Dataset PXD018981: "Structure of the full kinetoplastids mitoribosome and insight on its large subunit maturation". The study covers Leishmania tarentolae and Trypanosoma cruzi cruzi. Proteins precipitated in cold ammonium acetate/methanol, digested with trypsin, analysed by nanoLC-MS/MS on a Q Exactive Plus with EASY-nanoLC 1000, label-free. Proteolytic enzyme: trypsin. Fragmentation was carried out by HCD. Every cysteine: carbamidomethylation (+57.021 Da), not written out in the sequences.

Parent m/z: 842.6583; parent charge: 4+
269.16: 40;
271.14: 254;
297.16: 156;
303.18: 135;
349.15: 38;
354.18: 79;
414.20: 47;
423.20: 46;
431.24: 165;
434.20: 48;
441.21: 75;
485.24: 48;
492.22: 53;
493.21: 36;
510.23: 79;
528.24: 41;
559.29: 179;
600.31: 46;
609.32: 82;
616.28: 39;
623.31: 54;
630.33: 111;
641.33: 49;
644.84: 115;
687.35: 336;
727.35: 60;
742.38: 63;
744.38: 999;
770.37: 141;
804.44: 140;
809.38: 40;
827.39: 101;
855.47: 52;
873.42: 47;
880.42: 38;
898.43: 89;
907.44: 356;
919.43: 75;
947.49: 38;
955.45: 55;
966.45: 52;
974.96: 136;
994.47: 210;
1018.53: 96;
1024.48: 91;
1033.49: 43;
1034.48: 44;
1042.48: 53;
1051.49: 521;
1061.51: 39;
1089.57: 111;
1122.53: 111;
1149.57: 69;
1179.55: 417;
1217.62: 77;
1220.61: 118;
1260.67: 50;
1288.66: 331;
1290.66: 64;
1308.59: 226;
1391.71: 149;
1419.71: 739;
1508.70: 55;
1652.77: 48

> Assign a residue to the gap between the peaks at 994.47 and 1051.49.
gap=57.02; residue=glycine (G); residue mass=57.02

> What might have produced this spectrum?
AQAYLTRPSASAAMPGAAGSSLEGAGSYGGAQQQR
Match confidence: secure
Other candidates: -

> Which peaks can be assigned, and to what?
b3: 271.14
internal PGAA: 297.16
y2: 303.18
internal YGGA: 349.15
internal PGAAG: 354.18
internal PSASA: 414.20
y3: 431.24
b4: 434.20
internal PGAAGS: 441.21
internal PSASAA: 485.24
y4: 559.29
b12-H2O++: 600.31
b12++: 609.32
y5: 630.33
b13++: 644.84
y6: 687.35
y7-NH3: 727.35
y7: 744.38
b7: 804.44
y8: 907.44
y21-NH3++: 966.45
y21++: 974.96
y9: 994.47
y10-H2O: 1033.49
y10: 1051.49
y11: 1122.53
y12: 1179.55
b12: 1217.62
a13: 1260.67
b13: 1288.66
y13: 1308.59
a14: 1391.71
b14: 1419.71
y15: 1508.70
y17: 1652.77

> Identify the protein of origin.
Mitochondrial RNA binding complex 1 subunit (LtaPh_3327400, A0A640KWS6, Leishmania tarentolae), residues 522 to 556.

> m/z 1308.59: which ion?
mz=1308.59; ion=y13; description=the last 13 residues (EGAGSYGGAQQQR), charge 1+

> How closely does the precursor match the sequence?
Calculation gives m/z 842.6576, hence an error of +0.9 ppm.